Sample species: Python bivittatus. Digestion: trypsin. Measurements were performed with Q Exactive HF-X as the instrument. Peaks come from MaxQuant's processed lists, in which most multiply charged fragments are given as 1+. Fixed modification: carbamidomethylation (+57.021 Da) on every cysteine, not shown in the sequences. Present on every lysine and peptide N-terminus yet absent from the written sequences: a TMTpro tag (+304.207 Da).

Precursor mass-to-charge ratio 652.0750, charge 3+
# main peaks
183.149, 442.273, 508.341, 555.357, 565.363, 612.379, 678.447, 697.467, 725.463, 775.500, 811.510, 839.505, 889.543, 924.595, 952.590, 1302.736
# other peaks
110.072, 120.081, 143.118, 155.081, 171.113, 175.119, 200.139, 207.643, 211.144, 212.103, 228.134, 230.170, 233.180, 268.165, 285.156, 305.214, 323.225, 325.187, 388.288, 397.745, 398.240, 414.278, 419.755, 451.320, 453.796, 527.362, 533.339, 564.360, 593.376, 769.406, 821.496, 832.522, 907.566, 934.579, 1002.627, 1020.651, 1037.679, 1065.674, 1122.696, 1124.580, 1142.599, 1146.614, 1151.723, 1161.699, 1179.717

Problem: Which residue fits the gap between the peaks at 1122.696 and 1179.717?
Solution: The residue mass of glycine (G) is 57.021, which matches the gap of 57.021.

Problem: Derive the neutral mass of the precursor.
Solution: 1953.203 Da, from (m/z − 1.00728) × 3.

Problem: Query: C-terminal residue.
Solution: It is lysine (K).

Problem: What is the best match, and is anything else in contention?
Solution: HLGINLLGGPLGGK
Reliability: 0.99

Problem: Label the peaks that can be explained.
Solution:
ion	m/z
H immonium	110.072
internal-LG-CO	143.118
internal-GP	155.081
internal-LG	171.113
internal-PL-CO	183.149
internal-IN-CO	200.139
internal-PL	211.144
internal-GGP	212.103
internal-IN	228.134
internal-GPL	268.165
internal-GIN	285.156
intact tag	305.214
internal-LGGP	325.187
internal-LGIN	398.240
a1	414.278
b1	442.273
y1	451.320
y2	508.341
a2	527.362
b7++	533.339
b2	555.357
y3	565.363
b3	612.379
y4	678.447
a4	697.467
b4	725.463
y5	775.500
a5	811.510
b5-H2O	821.496
y6	832.522
b5	839.505
y7	889.543
a6	924.595
b6-H2O	934.579
b6	952.590
y8	1002.627
a7	1037.679
b7	1065.674
b8	1122.696
a9	1151.723
b9-H2O	1161.699
b9	1179.717

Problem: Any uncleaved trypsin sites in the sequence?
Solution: No missed sites.

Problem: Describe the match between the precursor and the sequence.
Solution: The theoretical value, m/z 652.0746, yields a relative error of +0.6 ppm.